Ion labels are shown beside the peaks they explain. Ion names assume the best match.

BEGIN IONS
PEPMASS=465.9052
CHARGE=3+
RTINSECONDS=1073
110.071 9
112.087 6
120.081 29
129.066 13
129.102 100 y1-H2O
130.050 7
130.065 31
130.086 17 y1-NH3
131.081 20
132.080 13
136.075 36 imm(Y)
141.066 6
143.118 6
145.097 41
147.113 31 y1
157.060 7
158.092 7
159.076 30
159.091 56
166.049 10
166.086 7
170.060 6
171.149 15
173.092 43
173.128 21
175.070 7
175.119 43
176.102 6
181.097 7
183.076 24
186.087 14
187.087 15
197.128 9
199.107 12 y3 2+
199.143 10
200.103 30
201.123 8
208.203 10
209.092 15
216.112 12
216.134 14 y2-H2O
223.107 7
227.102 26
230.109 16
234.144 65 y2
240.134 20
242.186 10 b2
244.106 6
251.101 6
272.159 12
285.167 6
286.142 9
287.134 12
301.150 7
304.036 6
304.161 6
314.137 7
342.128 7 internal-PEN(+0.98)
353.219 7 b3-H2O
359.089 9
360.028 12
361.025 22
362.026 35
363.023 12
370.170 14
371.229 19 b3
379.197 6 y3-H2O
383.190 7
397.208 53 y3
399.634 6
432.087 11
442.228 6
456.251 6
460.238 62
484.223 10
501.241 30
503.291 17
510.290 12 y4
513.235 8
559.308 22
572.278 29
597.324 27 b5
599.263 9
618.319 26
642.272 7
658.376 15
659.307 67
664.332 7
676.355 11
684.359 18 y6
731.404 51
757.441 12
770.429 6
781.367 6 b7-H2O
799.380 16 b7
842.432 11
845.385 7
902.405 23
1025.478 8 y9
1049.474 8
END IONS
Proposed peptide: LKEPEN(+0.98)SSIYSK [98%]
Modified residues: deamidation on N6 | Theoretical neutral mass: 1394.6929 Da | Intensity explained: 26% | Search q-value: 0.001 | Measured neutral mass: 1394.694 Da | Order taken from the database: L1-K2, P4-E5

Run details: Proteins were digested with trypsin. Instrument: Q Exactive, HCD.